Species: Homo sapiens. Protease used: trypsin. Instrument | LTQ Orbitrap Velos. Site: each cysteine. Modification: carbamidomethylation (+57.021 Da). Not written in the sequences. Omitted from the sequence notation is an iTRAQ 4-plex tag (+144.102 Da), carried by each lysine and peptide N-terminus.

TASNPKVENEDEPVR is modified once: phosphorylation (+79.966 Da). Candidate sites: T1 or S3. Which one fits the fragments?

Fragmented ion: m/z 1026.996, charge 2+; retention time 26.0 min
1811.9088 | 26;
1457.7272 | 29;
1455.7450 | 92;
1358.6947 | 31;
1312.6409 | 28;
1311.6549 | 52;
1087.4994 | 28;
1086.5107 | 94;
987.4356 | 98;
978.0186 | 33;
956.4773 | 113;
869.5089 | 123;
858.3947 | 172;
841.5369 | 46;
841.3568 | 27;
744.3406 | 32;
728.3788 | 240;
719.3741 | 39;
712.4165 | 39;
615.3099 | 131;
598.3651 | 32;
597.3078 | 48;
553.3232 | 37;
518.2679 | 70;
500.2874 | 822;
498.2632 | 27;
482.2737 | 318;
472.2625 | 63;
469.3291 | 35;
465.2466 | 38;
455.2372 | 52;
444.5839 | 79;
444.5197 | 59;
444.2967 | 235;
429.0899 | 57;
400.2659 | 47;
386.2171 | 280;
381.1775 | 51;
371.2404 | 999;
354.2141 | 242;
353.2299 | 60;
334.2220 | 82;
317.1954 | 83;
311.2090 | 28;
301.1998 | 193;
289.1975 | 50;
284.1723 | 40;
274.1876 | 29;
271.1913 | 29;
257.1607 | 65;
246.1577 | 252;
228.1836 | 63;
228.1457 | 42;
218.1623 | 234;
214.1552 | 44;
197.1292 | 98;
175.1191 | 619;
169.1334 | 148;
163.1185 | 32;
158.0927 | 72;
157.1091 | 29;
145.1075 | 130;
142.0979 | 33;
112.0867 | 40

The modified site is S3, giving TAS[+79.9663]NPKVENEDEPVR. Supporting ion data: b1+ at 246.1577 and b2+ at 317.1954. Fit: S3, not T1.

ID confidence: confident
Peak annotations: immonium R-NH3 = 112.0867; tag ion = 145.1075; y1-H2O+ = 157.1091; y1-NH3+ = 158.0927; internal-PV-CO = 169.1334; y1+ = 175.1191; internal-PV = 197.1292; a1+ = 218.1623; b1+ = 246.1577; y2-NH3+ = 257.1607; y2+ = 274.1876; a2+ = 289.1975; b2+ = 317.1954; y3-H2O+ = 353.2299; y3-NH3+ = 354.2141; y3+ = 371.2404; b3-H3PO4+ = 386.2171; internal-PKV = 469.3291; y4-H2O+ = 482.2737; y4+ = 500.2874; b5-H3PO4+ = 597.3078; internal-PKVE = 598.3651; y5+ = 615.3099; internal-PKVEN = 712.4165; y11-H2O++ = 719.3741; y11++ = 728.3788; y6+ = 744.3406; y7-NH3+ = 841.3568; y7+ = 858.3947; b6-H3PO4+ = 869.5089; precursor-H3PO4++ = 978.0186; y8+ = 987.4356; y9+ = 1086.5107; y9+ isotope = 1087.4994; y10+ = 1358.6947; y11+ = 1455.7450